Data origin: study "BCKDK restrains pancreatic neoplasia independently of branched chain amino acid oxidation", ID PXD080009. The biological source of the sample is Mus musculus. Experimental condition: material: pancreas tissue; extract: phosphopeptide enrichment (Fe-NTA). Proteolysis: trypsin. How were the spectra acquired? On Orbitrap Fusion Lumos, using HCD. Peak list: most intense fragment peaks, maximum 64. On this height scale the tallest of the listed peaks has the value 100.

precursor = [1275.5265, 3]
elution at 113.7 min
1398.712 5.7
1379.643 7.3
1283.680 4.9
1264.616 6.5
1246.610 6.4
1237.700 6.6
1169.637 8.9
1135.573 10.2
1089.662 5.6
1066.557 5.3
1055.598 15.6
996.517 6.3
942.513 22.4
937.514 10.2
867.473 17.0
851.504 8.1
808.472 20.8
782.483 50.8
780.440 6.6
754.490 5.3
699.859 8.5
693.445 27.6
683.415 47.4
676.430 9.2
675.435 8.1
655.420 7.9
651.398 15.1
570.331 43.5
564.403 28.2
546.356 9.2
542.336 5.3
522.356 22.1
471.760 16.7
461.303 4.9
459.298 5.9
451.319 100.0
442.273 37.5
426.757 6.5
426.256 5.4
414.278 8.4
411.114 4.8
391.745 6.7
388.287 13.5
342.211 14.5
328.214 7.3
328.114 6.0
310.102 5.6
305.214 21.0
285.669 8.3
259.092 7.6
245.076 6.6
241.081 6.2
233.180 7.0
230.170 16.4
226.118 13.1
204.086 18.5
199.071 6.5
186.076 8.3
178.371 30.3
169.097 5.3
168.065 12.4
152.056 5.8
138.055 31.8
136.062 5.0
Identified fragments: y1 (451.319); b4 (782.483); b3 (683.415); b2 (570.331); b1 (442.273); y2 (564.403); y3 (693.445); b5 (942.513); cleaved tag (305.214); y4 (808.472); b5 2+ (471.760); b6 (1055.598); b3 2+ (342.211); y5 (937.514); y7-H3PO4 (1135.573); b7 (1169.637); b9 2+ (699.859); a1 (414.278); b2 2+ (285.669); y3-H2O (675.435); a3 (655.420); int EE (259.092); y9-H3PO4 (1379.643); b4 2+ (391.745); int DE (245.076); y8-H3PO4 (1264.616); int EE-H2O (241.081); b9 (1398.712); a2 (542.336); a4 (754.490); y6 (1066.557); b8 (1283.680)
Interpretation: [TMTpro]-HQIVC[Carbamidomethyl]INNDLS[Phospho]EEES[Phospho]DDES[Phospho]EEDEIK[TMTpro]
ID confidence: 90%
Mods: a TMTpro tag on the N-terminus, carbamidomethylation on C5, phosphorylation on S11, phosphorylation on S15, phosphorylation on S19 and a TMTpro tag on K25
Formula: C135[13C]14H239N34[15N]4O70P3S
Error: -0.5 ppm
Matched intensity: 64%
Cleavages seen: 15 of 24
Protein: Nucleoplasmin-3 (Npm3, Q9CPP0)
Organism: Mus musculus
Observed mass: 3823.558 Da
Residues whose order the peaks leave open: L10-S19